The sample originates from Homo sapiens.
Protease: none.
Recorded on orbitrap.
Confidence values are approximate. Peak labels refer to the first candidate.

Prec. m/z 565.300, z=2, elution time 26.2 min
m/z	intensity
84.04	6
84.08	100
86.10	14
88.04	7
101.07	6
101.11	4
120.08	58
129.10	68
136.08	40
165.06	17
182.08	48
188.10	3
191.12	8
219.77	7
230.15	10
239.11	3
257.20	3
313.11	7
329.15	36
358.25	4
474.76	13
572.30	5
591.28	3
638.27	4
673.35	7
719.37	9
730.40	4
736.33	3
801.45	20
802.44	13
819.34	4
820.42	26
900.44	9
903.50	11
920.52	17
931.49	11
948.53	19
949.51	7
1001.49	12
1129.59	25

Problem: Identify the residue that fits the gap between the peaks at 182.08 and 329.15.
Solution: The gap equals 147.07 and corresponds to phenylalanine (F), which has a residue mass of 147.07.

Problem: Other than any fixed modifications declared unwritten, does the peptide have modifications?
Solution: No, there is none to report.

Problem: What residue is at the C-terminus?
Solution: Y (tyrosine).

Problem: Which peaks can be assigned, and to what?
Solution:
182.08,y1
329.15,y2
900.44,y7
1001.49,y8
230.15,b2
358.25,b3
730.40,b6
801.45,b7
948.53,b8
474.76,b8^2
931.49,b8-17
101.11,a1
920.52,a8
1129.59,precursor
257.20,int(KK)
84.04,imm(E-18)
84.08,imm(K-17)
88.04,imm(D)
120.08,imm(F)
136.08,imm(Y)

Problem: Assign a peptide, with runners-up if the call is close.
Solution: KTKKDEAFY
Confidence: 99%
Not ruled out: none in contention

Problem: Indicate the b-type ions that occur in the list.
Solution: b2, b3, b6, b7 and b8.

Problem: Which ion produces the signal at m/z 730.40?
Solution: What appears at m/z 730.40 is b6, namely the first 6 residues (KTKKDE), charge 1+.

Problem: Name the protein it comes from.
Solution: PAX-interacting protein 1 (PAXIP1, Q6ZW49), residues 173 to 181.

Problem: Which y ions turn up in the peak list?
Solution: y1, y2, y7 and y8.